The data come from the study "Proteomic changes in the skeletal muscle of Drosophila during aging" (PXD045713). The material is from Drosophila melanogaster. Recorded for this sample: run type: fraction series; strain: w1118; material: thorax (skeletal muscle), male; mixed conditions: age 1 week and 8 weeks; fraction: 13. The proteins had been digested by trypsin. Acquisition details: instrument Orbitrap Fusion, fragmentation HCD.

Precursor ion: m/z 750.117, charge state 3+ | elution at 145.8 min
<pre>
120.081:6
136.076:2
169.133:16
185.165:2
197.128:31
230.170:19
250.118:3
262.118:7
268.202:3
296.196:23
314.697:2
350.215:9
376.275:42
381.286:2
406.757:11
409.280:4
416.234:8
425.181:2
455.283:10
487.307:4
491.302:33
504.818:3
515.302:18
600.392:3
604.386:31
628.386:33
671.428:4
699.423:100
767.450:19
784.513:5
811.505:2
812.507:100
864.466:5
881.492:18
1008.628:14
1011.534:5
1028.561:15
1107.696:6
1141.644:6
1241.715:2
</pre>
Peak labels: y1 = 376.275 | y2 = 491.302 | y3 = 604.386 | y4 = 767.450 | y5 = 881.492 | y6 = 1028.561 | y7 = 1141.644 | b2 = 416.234 | b3 = 515.302 | b4 = 628.386 | b5 = 699.423 | b6 = 812.507 | b8 = 1008.628 | b9 = 1107.696 | y5-NH3 = 864.466 | y6-NH3 = 1011.534 | a3 = 487.307 | a4 = 600.392 | a5 = 671.428 | a6 = 784.513 | internal PV-CO = 169.133 | internal PV = 197.128 | internal FN = 262.118 | internal PVV = 296.196 | internal IPVV = 409.280 | internal FNY = 425.181 | imm(F) = 120.081 | imm(Y) = 136.076 | tag ion = 230.170
Candidate peptides:
  [+229.1629]-GEVIAIPVVIFNYLDK[+229.1629] (prob. 0.99)
Backbone bonds with an ion: 13 of 15; Observed mass: 2247.329 Da; Stretches of unproven order: G1-E2, P7-V8